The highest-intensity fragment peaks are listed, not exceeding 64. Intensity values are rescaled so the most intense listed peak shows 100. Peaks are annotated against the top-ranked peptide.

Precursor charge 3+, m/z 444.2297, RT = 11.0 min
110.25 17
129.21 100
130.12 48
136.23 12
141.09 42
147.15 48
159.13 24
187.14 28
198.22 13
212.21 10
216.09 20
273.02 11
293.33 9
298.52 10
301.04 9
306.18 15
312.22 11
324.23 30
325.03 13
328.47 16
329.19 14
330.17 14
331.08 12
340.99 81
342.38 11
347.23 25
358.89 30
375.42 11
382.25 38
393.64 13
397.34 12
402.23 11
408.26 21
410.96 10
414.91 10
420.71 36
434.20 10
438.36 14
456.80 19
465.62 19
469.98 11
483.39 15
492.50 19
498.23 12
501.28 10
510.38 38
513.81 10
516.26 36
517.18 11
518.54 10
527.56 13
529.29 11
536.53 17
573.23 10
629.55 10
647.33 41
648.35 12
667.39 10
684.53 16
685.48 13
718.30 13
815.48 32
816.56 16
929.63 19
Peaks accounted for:
110.25: H immonium
129.21: y(1)-H2O
136.23: Y immonium
147.15: y(1)
159.13: a(2)
187.14: b(2)
324.23: y(5)(2+)
329.19: b(9)(3+) or y(3)-H2O
347.23: y(3)
382.25: y(10)(3+)
402.23: b(4)
408.26: y(7)(2+)
420.71: y(11)(3+)
438.36: precursor-H2O(3+)
465.62: y(8)(2+)
498.23: b(5)-H2O
510.38: y(4)
516.26: b(5)
517.18: b(5) 13C
529.29: y(9)(2+)
536.53: b(10)(2+)
647.33: y(5)
648.35: y(5) 13C
815.48: y(7)
816.56: y(7) 13C
929.63: y(8)
Top candidate: ADSKNPAHYSIK (near certain)
Molecular formula: C58H91N17O19
Monoisotopic mass: 1329.6677 Da
Precursor error: -0.3 ppm
Share of listed intensity explained: 52%
Bonds covered: 10 of 11
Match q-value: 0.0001
Order not fixed by the main ion series: P6-A7

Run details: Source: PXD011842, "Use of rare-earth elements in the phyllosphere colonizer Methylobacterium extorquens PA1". The origin of the sample is Methylorubrum extorquens PA1. Sample details: strain: PA1; material: bacterial cells. Proteolysis was carried out with trypsin. Peptides were fragmented with HCD and the spectra were recorded on Orbitrap Fusion. Expect fragment mass errors of up to 0.5 m/z.